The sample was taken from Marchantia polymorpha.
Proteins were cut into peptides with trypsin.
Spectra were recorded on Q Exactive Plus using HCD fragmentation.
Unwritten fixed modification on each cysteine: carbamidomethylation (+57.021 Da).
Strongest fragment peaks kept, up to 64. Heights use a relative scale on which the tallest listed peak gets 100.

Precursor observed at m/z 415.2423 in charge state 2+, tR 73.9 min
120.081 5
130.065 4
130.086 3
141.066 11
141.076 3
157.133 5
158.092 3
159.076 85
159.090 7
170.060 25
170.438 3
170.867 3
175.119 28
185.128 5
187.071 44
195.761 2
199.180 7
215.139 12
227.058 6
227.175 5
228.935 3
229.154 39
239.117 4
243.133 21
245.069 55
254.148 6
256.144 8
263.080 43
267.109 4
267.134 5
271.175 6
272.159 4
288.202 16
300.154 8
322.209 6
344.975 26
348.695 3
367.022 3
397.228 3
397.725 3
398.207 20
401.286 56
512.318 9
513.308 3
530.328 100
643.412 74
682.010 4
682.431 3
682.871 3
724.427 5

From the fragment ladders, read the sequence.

From precursor m/z 415.2423 and charge 2+, the neutral mass comes to 828.470 Da.

y series | from C-terminus | start H2O + H+ (19.018):
y1 175.119: +156.101 = R
y2 288.202: +113.083 = L/I
y3 401.286: +113.084 = L/I
y4 530.328: +129.042 = E
y5 643.412: +113.084 = L/I
Delta (MH+ - last y): 186.07 = maybe W, or A + D, or E + G; order not shown

From the N-terminus, the b series, with one proton (1.007) as its origin:
b(n) 187.071: +186.064 = maybe W, or A + D, or E + G; order not shown
b(n) 300.154: +113.083 = L/I

Reading, N- to C-terminus: [gap 186.064]LELLR (unresolved stretches are given as masses). Read L as L or I.

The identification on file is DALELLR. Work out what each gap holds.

186.064: DA, 186.064 by calculation
Peptide mass: 828.471 Da (calculated).

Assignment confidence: firm, 99%
Peak annotations: {"175.119": "y1", "288.202": "y2", "401.286": "y3", "530.328": "y4", "643.412": "y5", "322.209": "y5^2", "187.071": "b2", "300.154": "b3", "158.092": "y1-17", "271.175": "y2-17", "512.318": "y4-18", "159.076": "a2", "272.159": "a3", "157.133": "internal-AL-28", "185.128": "internal-AL", "199.180": "internal-LL-28", "215.139": "internal-LE-28", "227.175": "internal-LL", "243.133": "internal-LE"}